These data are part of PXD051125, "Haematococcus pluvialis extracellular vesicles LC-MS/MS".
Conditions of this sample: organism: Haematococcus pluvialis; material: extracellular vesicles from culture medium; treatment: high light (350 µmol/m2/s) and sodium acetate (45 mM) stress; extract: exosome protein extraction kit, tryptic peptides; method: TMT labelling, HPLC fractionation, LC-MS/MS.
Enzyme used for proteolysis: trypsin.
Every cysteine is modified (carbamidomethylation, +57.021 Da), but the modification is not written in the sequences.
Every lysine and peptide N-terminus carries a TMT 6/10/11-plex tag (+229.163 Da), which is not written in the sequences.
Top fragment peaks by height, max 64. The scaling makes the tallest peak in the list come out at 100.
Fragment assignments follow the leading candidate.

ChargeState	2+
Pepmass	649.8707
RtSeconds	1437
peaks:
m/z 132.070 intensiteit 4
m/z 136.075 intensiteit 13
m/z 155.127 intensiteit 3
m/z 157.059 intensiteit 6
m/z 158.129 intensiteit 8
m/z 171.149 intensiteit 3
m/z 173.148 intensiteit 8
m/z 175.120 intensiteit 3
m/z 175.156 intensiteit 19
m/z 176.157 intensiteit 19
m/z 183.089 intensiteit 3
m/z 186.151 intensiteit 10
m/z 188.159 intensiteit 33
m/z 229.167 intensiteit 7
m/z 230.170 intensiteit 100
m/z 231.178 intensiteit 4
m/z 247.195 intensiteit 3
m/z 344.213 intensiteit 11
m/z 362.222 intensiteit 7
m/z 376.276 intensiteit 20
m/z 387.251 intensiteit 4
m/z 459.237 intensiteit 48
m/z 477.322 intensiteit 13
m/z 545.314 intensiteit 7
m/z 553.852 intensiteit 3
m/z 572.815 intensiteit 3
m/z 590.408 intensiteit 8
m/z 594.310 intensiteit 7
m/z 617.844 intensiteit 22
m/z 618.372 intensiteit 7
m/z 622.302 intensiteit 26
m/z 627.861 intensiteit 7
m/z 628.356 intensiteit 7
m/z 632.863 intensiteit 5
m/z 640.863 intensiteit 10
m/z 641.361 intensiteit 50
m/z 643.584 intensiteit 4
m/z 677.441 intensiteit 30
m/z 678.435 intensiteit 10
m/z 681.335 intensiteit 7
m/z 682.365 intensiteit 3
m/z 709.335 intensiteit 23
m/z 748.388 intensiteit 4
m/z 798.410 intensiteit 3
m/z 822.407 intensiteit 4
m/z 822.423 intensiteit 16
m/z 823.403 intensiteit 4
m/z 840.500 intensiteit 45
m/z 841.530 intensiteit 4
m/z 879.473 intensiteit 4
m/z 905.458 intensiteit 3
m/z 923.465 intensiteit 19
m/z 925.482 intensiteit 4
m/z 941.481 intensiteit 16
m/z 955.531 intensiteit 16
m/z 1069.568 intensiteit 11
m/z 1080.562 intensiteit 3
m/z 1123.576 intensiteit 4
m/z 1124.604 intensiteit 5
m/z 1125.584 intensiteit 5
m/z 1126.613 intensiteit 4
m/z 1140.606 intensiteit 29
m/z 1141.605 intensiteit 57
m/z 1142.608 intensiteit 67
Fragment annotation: 376.276 y1; 477.322 y2; 590.408 y3; 677.441 y4; 840.500 y5; 955.531 y6; 344.213 b1; 459.237 b2; 622.302 b3; 709.335 b4; 822.423 b5; 923.465 b6; 905.458 b6-H2O; 594.310 a3; 640.863 precursor-H2O++; 641.361 precursor-NH3++; 136.075 imm. Y; 230.170 whole tag
What it could be:
* NDYSLTK, firm, 99%
Mods: only the fixed ones
Formula: C52[13C]8H97N11[15N]2O18
Monoisotopic mass: 1297.7284 Da
Explained intensity: 50%
Bond coverage: 6 of 6
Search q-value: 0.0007
Neutral mass: 1297.727 Da
Order taken from the database: none